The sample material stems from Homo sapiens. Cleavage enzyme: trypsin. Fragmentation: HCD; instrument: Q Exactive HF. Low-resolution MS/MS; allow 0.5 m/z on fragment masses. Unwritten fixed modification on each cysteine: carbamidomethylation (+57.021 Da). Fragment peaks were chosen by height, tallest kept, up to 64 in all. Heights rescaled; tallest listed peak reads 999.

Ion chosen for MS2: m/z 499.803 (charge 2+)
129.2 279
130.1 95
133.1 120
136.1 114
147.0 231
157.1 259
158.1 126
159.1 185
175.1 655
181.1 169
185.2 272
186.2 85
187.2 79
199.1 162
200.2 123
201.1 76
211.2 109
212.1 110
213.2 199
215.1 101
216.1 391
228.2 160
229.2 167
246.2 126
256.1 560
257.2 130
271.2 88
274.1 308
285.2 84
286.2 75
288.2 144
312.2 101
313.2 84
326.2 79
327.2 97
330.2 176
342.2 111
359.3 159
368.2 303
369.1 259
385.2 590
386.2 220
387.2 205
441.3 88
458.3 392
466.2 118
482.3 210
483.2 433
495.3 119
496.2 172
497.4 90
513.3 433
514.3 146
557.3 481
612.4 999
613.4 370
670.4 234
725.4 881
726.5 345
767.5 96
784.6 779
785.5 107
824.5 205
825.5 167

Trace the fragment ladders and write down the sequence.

A neutral mass of 997.591 Da follows from the precursor at m/z 499.803 with charge 2+.

Series: y; read from: C-terminus; start: water plus a proton (19.018):
y1 175.1: +156.1 = R
y2 288.2: +113.1 = L/I
y3 385.2: +97.0 = P
y4 513.3: +128.1 = K/Q
y5 612.4: +99.1 = V
y6 725.4: +113.0 = L/I
Subtract the last y ion from the whole peptide (MH+): 273.2 = a gap that fits C(+57.02) + L/I, or S + W (order open)

The steps fix {273.2}LV(K/Q)PLR, where a mass stands for residues that they leave open. Each L may be isoleucine.

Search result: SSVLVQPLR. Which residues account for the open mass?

SSV accounts for the 273.2 gap (calc. 273.132).
Calculated mass 997.592 Da; observed 997.591 Da.

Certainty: almost certain
Labelled peaks: a2 147.0, b2-H2O or y1-H2O 157.1, y1 175.1, a3 246.2, b3-H2O 256.1, y2-NH3 271.2, b3 274.1, y2 288.2, a4 359.3, y3-NH3 368.2, y3 385.2, y3 13C 386.2, y4-NH3 496.2, y4 513.3, y4 13C 514.3, y5 612.4, y5 13C 613.4, y6 725.4, y6 13C 726.5, b8 or y7 824.5